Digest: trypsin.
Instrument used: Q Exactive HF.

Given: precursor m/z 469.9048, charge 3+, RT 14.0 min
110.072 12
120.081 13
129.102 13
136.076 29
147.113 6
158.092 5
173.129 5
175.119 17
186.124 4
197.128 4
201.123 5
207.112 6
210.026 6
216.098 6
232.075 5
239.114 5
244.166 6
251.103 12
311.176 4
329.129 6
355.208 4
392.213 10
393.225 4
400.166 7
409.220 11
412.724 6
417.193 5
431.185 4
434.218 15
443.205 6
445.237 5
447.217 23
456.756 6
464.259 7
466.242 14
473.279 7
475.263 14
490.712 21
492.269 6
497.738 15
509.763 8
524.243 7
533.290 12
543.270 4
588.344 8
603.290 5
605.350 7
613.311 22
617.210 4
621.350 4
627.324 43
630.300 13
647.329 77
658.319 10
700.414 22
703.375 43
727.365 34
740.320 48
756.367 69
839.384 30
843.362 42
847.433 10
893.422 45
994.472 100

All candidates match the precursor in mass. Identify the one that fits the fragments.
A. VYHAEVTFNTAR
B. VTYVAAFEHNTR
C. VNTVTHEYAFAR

C, namely VNTVTHEYAFAR.

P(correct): 0.98
Peak annotations: {"y8": 994.472, "y6": 756.367, "y7": 893.422, "y5": 627.324, "immonium Y": 136.076, "y7^2+": 447.217, "y1": 175.119, "y8^2+": 497.738, "immonium F": 120.081, "immonium H": 110.072, "y4": 464.259, "y1-NH3": 158.092, "a2": 186.124, "y3": 393.225}